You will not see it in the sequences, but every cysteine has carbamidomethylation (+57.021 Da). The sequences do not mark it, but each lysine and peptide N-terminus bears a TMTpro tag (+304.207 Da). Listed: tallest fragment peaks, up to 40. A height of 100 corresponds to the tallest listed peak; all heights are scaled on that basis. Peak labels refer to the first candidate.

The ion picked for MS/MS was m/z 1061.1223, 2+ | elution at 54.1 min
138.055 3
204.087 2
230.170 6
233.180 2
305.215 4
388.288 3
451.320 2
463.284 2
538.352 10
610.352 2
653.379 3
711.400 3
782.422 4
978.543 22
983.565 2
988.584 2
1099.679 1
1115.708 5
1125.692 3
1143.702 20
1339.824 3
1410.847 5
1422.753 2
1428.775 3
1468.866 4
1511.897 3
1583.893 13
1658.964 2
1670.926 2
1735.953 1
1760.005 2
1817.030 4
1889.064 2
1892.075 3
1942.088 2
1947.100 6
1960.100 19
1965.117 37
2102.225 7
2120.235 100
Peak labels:
ion	m/z
y1	451.32
y2	538.35
y3	653.38
y4	782.42
y6	978.54
y7	1410.85
y8	1511.90
y9	1658.96
y10	1760.01
b2	463.28
b3	610.35
b4	711.40
b5	1143.70
b7	1339.82
b8	1468.87
b9	1583.89
b10	1670.93
b5-H2O	1125.69
a5	1115.71
cleaved tag	305.22
ID: GTFTKPVEDSK
Match confidence: 99%
Other candidates: none close
Elemental formula: C77[13C]21H160N16[15N]6O28; Matched intensity: 36%; Backbone bonds with an ion: 9 of 10; Source protein: NADH:ubiquinone oxidoreductase subunit V3 (Ndufv3, G3V644); Protein's organism: Rattus norvegicus; Observed mass: 2120.230 Da

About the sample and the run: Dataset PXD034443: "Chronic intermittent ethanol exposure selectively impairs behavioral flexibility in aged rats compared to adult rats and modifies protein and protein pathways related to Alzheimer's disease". This sample is of Rattus norvegicus origin. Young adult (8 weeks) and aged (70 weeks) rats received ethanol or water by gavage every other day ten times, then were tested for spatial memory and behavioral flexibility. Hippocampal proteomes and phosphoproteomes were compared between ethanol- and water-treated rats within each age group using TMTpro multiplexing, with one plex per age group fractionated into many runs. The sample: material: hippocampus; time: young adult (8 weeks old at start); tmt mix: ethanol gavage and water gavage rats; fraction: 9. For digestion, trypsin was used. Mass spectrometer used: Q Exactive HF.